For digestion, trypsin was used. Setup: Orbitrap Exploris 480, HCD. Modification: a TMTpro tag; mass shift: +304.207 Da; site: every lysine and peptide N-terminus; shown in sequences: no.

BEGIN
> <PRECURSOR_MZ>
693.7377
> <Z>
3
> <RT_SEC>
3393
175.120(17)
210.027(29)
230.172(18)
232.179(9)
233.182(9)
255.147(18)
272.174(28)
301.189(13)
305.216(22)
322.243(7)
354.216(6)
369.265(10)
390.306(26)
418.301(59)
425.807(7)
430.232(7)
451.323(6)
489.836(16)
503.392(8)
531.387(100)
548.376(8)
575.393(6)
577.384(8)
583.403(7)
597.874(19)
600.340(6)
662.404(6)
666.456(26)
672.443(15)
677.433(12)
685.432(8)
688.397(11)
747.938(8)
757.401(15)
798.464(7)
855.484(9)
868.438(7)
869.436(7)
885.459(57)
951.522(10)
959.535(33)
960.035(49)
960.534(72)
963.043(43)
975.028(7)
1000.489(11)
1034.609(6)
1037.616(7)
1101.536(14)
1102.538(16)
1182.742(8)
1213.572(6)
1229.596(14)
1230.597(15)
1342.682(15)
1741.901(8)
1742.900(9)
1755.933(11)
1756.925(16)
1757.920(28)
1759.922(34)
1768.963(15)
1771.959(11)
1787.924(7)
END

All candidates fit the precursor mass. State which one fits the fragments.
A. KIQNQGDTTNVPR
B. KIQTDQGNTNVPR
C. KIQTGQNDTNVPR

B
Counting the matched b and y ions gives 8 for A, 12 for B and 9 for C.

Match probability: 99%
Explained peaks:
y1	175.120
y2-NH3	255.147
y2	272.174
tag ion	305.216
y3-NH3	354.216
b1++	369.265
b2++	425.807
b3++	489.836
b5++	597.874
y7	757.401
y8-NH3	868.438
y8-NH3 iso1	869.436
y8	885.459
y9	1000.489
y10	1101.536
y10 iso1	1102.538
y11	1229.596
y11 iso1	1230.597
y12	1342.682